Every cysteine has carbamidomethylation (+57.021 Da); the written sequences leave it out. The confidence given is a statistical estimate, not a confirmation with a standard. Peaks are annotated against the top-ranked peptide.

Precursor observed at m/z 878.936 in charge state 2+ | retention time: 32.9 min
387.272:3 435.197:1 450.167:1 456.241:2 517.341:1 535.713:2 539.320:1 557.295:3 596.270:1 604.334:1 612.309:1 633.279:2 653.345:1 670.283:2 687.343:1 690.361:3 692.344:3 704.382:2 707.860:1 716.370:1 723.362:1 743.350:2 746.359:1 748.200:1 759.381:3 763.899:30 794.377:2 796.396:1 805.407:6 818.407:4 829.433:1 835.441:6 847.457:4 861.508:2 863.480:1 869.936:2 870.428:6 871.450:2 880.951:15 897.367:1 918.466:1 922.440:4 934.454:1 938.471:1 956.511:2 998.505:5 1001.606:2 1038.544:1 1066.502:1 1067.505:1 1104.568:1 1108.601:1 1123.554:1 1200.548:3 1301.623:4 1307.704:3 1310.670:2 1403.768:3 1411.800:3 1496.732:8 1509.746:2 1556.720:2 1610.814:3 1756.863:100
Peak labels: 387.272 -> y3, 456.241 -> b4, 557.295 -> b5, 707.860 -> y11++, 716.370 -> y6-H2O, 759.381 -> b6, 818.407 -> y7-NH3, 835.441 -> y7, 869.936 -> prec-H2O++, 870.428 -> prec-NH3++, 922.440 -> b7, 998.505 -> y8, 1301.623 -> y10, 1756.863 -> prec
ID: LNDLTW(ox)YTM(ox)EALVR
Estimated confidence: 40%
Not ruled out: none close

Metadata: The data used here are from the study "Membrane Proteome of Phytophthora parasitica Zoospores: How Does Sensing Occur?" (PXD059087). Sample origin: Phytophthora nicotianae. Sample details: material: zoospore flagella membrane fraction; time: zoospore stage; medium: V8 liquid medium, then 2% water agar for 7 days, zoospores released in water; extract: membrane-enriched (Mem-PER), SDS-PAGE gel band in-gel tryptic digest. Digestion: trypsin. MS instrument: timsTOF Pro.